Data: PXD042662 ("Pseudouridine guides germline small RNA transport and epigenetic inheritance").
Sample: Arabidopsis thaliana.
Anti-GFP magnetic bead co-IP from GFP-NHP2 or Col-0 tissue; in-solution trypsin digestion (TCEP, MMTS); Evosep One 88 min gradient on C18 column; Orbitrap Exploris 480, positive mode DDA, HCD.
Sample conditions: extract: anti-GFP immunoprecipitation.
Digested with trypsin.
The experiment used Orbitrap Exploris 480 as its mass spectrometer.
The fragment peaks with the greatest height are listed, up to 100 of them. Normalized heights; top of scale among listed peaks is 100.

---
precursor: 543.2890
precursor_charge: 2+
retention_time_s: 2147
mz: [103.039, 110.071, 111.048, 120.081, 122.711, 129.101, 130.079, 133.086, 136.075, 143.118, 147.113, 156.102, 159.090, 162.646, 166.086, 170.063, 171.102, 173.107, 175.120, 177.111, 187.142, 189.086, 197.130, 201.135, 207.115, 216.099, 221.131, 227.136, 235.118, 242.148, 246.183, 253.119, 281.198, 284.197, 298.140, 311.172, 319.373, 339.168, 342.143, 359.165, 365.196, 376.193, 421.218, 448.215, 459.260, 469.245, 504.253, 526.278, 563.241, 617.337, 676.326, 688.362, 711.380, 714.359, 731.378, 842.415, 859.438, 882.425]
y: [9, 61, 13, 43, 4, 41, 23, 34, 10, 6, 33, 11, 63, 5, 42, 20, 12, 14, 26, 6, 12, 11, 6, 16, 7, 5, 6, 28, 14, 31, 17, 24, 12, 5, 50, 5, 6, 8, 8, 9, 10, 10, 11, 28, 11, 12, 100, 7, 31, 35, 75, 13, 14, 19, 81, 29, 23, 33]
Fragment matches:
- y1, 175.120
- internal GAS, 216.099
- b2, 227.136
- y3-NH3, 359.165
- y3, 376.193
- y8-H2O++, 421.218
- b4, 469.245
- y5, 504.253
- y6, 617.337
- y7-NH3, 714.359
- y7, 731.378
- y8-NH3, 842.415
- y8, 859.438
ID: [Acetyl]-ALQNIGASNR (confidence 0.99)
Mods: acetylation on the N-terminus | Formula: C44H76N16O16 | Calculated mass: 1084.5625 Da | Error: +0.9 ppm | Explained intensity: 30% | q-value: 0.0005 | Order not fixed by the main ion series: A1-L2, G6-A7, S8-N9